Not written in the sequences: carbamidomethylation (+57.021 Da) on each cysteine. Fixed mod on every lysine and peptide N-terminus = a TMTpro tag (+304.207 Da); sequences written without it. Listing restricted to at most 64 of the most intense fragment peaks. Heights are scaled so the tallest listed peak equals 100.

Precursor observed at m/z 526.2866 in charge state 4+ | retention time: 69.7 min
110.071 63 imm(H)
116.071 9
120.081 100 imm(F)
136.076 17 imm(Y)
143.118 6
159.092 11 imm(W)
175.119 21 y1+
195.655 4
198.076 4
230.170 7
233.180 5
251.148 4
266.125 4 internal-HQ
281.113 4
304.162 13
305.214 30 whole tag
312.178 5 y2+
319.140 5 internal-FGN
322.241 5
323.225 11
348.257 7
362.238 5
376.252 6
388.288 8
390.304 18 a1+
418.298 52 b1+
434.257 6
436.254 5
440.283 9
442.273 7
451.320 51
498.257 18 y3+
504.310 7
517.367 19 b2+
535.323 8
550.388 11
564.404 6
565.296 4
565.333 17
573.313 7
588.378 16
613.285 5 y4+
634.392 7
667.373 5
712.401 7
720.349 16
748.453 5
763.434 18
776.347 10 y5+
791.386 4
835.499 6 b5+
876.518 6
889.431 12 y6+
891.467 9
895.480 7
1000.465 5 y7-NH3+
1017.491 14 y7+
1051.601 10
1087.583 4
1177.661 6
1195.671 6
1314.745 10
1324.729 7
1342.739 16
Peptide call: IVFGNIHQIYDWHR (99%)
Formula: C93[13C]7H145N25[15N]2O23 | Calculated monoisotopic mass: 2101.1182 Da | Precursor error: -0.4 ppm | Matched intensity: 51% | Residues whose order the peaks leave open: F3-N5, I6-H7

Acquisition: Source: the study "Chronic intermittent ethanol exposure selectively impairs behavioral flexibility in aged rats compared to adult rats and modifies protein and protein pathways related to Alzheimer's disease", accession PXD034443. Sampled organism(s): Rattus norvegicus. Cleaved with trypsin. MS instrument: Q Exactive HF.